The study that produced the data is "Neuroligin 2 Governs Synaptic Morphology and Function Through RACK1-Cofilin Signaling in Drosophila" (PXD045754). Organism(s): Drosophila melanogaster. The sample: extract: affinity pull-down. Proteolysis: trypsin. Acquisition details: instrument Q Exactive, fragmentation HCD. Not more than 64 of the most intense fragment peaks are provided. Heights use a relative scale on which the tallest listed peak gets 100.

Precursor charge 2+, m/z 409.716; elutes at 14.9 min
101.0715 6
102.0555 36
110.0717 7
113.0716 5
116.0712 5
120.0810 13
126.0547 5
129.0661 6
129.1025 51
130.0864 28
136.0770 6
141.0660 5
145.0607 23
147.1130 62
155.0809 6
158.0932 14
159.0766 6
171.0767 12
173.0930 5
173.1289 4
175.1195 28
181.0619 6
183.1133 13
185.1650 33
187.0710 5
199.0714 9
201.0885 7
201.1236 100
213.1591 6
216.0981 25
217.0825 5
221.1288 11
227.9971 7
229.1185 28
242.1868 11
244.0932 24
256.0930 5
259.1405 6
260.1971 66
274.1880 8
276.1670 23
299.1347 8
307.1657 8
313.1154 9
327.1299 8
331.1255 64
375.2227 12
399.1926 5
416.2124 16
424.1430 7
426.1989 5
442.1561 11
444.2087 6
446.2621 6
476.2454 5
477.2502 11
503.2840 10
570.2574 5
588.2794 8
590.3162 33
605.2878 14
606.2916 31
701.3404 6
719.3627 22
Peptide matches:
  VESGADLK (99%)
Intensity explained: 59%; Protein: Glycogen [starch] synthase (Glys, Q9VFC8); Position in protein: 28-35; Measured neutral mass: 817.417 Da
Ions assigned: 147.1130 -> y1, 260.1971 -> y2, 375.2227 -> y3, 446.2621 -> y4, 503.2840 -> y5, 590.3162 -> y6, 719.3627 -> y7, 229.1185 -> b2, 444.2087 -> b5, 129.1025 -> y1-H2O, 130.0864 -> y1-NH3, 242.1868 -> y2-H2O, 701.3404 -> y7-H2O, 426.1989 -> b5-H2O, 201.1236 -> a2, 416.2124 -> a5, 216.0981 -> int SGA, 244.0932 -> int GAD, 331.1255 -> int SGAD, 102.0555 -> immonium E